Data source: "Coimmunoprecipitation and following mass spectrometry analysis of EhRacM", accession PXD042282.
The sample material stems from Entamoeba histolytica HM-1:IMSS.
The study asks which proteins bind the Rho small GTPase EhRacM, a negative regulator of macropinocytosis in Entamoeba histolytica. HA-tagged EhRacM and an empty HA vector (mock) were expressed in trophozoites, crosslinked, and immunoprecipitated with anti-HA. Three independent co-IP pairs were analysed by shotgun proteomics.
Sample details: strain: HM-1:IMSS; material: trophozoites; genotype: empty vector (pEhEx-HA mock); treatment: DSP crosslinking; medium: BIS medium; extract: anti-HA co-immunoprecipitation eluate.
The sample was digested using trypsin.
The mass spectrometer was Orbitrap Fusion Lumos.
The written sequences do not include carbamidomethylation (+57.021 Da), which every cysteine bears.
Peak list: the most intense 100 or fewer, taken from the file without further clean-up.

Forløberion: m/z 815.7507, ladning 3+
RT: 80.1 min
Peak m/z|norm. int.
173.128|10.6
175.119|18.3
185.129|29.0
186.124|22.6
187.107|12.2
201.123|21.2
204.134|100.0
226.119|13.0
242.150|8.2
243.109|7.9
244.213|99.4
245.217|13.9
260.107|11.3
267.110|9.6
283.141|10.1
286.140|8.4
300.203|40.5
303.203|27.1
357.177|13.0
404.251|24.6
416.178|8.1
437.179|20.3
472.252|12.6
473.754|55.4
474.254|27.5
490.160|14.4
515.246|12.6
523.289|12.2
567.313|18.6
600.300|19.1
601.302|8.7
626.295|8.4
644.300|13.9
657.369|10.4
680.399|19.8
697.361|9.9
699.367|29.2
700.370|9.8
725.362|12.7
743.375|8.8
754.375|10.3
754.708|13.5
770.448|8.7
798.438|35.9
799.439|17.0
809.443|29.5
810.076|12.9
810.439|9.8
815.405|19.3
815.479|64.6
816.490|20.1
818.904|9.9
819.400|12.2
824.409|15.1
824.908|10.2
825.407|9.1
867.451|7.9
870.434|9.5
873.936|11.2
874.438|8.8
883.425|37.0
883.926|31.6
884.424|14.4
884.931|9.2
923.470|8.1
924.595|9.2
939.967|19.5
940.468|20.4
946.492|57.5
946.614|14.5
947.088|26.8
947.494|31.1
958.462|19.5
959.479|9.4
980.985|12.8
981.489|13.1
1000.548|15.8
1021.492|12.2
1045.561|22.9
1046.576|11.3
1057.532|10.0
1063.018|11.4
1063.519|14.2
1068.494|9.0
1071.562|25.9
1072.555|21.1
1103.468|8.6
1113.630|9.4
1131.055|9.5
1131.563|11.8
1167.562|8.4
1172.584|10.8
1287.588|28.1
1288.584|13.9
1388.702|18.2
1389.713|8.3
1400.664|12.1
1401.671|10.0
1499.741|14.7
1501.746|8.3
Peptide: ALGDKDVVCVDDLVHEIYTVGK - 99%
Mods: only the fixed ones; Precursor mass error: +1.9 ppm; Backbone bonds with an ion: 18 of 21; Taxon: Entamoeba histolytica; Residues whose order the peaks leave open: A1-L2, G21-K22
Labelled peaks: int(TV-CO) at 173.128, b_2 at 185.129, y_2-H2O at 186.124, y_2-NH3 at 187.107, int(TV) at 201.123, y_2 at 204.134, b_3 at 242.150, int(VC) at 260.107, int(HE) at 267.110, int(LGD) at 286.140, y_3 at 303.203, b_4 at 357.177, y_4 at 404.251, int(GDKD) at 416.178, y_8^2+ at 473.754, y_8^2+ iso1 at 474.254, int(CVDD) at 490.160, y_9^2+ at 523.289, y_5 at 567.313, b_6 at 600.300, b_6 iso1 at 601.302, b_12^2+ at 644.300, y_6 at 680.399, b_7 at 699.367, b_7 iso1 at 700.370, y_20^3+ at 754.375, y_20^3+ iso1 at 754.708, b_8 at 798.438, b_8 iso1 at 799.439, y_7 at 809.443, prec-NH3^3+ at 810.076, b_15^2+ at 818.904, b_15^2+ iso1 at 819.400, y_14^2+ at 824.409, y_14^2+ iso1 at 824.908, y_14^2+ iso2 at 825.407, y_15^2+ at 873.936, y_15^2+ iso1 at 874.438, b_16^2+ at 883.425, b_16^2+ iso1 at 883.926, b_16^2+ iso2 at 884.424, b_16^2+ iso3 at 884.931, y_16^2+ at 923.470, b_17^2+ at 939.967, b_17^2+ iso1 at 940.468, y_8 at 946.492, y_8 iso1 at 947.494, b_9 at 958.462, y_17^2+ at 980.985, y_17^2+ iso1 at 981.489, b_18^2+ at 1021.492, y_9 at 1045.561, b_10 at 1057.532, b_19-H2O^2+ at 1063.018, b_19-H2O^2+ iso1 at 1063.519, y_20^2+ at 1131.055, y_20^2+ iso1 at 1131.563, b_12 at 1287.588, b_12 iso1 at 1288.584, y_12 at 1388.702, y_12 iso1 at 1389.713, b_13 at 1400.664, b_13 iso1 at 1401.671, b_14 at 1499.741